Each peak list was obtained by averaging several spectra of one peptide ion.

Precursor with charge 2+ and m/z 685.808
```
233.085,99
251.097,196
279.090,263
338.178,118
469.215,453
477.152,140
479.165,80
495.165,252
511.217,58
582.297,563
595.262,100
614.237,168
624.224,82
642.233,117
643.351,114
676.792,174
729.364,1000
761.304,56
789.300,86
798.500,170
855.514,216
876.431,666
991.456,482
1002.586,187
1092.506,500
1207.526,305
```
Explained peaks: y2 +YR at 338.178; y3 +M at 469.215; y4 +I at 582.297; y5 +F at 729.364; y6 +F at 876.431; y7 +D at 991.456; y8 +T at 1092.506; y9 +D at 1207.526; b2 +YD at 279.090; b4 +TD at 495.165; b5 +F at 642.233; b6 +F at 789.300; y9-H2O 2+ at 595.262; b4-H2O at 477.152; b5-H2O at 624.224; a2 at 251.097; a5 at 614.237; a6 at 761.304; p-H2O 2+ at 676.792; int. DTDF at 479.165; int. TDFF at 511.217
What it could be: {"YDTDFFIMYR": "99%"}
PTMs: none; Monoisotopic mass: 1369.6013 Da; Matched intensity: 88%; Bonds covered: 8 of 9

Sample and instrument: Taxon: Zea mays. Fragmentation by CID.